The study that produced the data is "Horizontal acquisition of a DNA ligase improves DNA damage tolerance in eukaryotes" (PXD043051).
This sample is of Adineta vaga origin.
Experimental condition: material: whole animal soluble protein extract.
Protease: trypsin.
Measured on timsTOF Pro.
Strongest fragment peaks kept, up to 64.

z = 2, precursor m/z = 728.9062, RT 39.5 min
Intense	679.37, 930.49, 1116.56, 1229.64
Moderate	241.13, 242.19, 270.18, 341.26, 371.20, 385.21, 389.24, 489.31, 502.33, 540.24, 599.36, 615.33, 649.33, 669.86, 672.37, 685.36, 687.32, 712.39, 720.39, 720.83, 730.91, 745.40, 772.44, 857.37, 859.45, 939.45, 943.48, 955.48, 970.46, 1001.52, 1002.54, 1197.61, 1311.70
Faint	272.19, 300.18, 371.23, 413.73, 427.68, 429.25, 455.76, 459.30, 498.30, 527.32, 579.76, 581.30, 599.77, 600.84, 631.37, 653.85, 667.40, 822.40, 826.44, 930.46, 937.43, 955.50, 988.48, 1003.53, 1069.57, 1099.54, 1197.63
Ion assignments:
389.24,y3
502.33,y4
631.37,y5
745.40,y6
859.45,y7
930.49,y8
1001.52,y9
1116.56,y10
1229.64,y11
615.33,y11^2
679.37,y12^2
341.26,b3
527.32,b5
712.39,b7
826.44,b8
413.73,b8^2
955.48,b9
1197.61,b11
242.19,y2-18
371.23,y3-18
1099.54,y10-17
720.39,p-17^2
371.20,internal LDAA
Call: VKLDAANNELELK (high, 99%)
Mods: none; Elemental formula: C63H109N17O22; Mass error: +3.1 ppm; Backbone bonds with an ion: 11 of 12; Precursor neutral mass: 1455.798 Da